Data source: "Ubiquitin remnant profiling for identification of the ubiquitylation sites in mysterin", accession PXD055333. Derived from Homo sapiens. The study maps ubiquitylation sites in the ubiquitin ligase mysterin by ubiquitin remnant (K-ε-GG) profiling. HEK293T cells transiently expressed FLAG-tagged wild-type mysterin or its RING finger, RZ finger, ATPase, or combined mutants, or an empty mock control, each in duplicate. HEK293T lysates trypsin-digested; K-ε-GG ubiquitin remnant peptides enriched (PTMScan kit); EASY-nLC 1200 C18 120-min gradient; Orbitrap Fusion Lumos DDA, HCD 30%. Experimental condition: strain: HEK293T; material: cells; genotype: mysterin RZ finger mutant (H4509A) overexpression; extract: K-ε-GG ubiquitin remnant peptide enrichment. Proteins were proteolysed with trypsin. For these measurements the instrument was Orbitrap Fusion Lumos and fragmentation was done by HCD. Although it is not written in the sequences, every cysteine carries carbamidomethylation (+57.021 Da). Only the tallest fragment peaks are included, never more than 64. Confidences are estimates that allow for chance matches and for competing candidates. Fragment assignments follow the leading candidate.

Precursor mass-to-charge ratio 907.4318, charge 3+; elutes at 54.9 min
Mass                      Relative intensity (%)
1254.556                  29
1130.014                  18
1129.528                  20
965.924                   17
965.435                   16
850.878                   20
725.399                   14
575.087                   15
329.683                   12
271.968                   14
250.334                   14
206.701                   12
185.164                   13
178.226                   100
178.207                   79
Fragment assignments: 185.164 [a2] | 850.878 [y15^2] | 965.435 [y17^2] | 1129.528 [y20^2] | 1130.014 [b20^2] | 1254.556 [y22^2]
Top candidate: LVSYTNLTQGAK(+114.04)EHEEAESGEGTR
Confidence: 60%
Precursor neutral mass: 2719.274 Da